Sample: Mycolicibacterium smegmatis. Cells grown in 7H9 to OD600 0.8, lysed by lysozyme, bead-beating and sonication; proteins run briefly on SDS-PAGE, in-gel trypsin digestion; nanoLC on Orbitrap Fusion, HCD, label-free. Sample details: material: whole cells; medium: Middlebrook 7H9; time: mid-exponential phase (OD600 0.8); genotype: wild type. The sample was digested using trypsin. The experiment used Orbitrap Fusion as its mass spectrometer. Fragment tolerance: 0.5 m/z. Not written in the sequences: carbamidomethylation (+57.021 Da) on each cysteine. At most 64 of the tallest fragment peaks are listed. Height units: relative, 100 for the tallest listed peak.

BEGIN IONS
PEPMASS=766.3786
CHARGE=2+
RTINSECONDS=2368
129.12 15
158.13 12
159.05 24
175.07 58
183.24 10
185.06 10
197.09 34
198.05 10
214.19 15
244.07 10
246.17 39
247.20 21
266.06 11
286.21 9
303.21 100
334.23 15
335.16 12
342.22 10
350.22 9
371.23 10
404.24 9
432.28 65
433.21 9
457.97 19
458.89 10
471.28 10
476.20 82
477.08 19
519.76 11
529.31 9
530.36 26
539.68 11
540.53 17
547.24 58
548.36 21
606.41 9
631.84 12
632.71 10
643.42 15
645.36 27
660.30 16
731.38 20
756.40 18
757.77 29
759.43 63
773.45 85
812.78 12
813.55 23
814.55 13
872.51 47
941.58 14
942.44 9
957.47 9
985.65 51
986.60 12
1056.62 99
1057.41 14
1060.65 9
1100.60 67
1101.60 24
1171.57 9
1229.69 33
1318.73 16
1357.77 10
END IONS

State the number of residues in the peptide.
Its length is 13 residues.

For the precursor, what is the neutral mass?
Mass (neutral) 1530.743 Da, computed as (m/z − 1.00728) × 2.

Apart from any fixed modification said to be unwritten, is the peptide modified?
No, none to report.

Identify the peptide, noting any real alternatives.
GRFDAIVPEDEQR
Confidence in the match: near certain

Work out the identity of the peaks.
- y1-NH3, 158.13
- y1, 175.07
- b2-NH3, 197.09
- b2, 214.19
- y2-NH3, 286.21
- y2, 303.21
- y3, 432.28
- y3 M+1, 433.21
- b4, 476.20
- b4 M+1, 477.08
- b5-H2O or y4-H2O, 529.31
- b5-NH3 or y4-NH3, 530.36
- y4 or b5, 547.24
- b6-NH3, 643.42
- b6, 660.30
- y6-NH3, 756.40
- p-H2O^2+, 757.77
- b7, 759.43
- y6, 773.45
- y7, 872.51
- y8 or b9, 985.65
- y9, 1056.62
- b10, 1100.60
- b10 M+1, 1101.60
- y10, 1171.57
- b11, 1229.69
- y11, 1318.73
- b12, 1357.77

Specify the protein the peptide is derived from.
Methyltransferase, UbiE/COQ5 family protein (MSMEG_1049, A0QRA8), residues 61 to 73.